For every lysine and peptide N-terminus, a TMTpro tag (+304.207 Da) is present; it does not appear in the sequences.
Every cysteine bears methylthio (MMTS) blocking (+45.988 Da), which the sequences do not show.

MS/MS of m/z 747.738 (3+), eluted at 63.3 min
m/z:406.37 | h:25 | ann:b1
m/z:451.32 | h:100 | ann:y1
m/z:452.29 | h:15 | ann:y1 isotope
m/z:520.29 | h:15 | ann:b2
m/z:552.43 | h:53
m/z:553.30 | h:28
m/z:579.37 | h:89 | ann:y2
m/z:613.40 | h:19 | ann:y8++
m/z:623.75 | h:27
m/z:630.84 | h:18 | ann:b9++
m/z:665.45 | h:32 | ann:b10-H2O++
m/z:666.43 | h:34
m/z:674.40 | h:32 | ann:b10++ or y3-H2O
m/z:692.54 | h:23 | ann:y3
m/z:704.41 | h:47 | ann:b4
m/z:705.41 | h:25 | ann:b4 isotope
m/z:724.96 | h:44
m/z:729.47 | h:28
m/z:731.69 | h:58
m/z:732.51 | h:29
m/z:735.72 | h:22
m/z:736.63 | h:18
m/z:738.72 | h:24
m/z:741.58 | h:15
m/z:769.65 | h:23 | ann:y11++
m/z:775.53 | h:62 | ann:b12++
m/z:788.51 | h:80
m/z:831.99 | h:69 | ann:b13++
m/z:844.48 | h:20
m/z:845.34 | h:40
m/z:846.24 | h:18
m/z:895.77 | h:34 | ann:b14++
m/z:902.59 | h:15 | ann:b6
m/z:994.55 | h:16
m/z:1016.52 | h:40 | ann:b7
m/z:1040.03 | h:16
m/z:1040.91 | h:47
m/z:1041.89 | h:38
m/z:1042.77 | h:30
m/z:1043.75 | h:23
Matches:
1. TNPSPTNPFSSDLQK (firm)
Matched intensity: 49%
Bonds covered: 9 of 14
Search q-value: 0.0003

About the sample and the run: The sample was sourced from Homo sapiens. Recorded for this sample: strain: neuroblastoma cell line expressing inducible ALK-BirA*; material: cells; extract: streptavidin pull-down of biotinylated proteins. The proteins had been digested by trypsin. Instrument: Orbitrap Fusion Lumos; fragmentation: CID. Expect fragment mass errors of up to 0.5 m/z.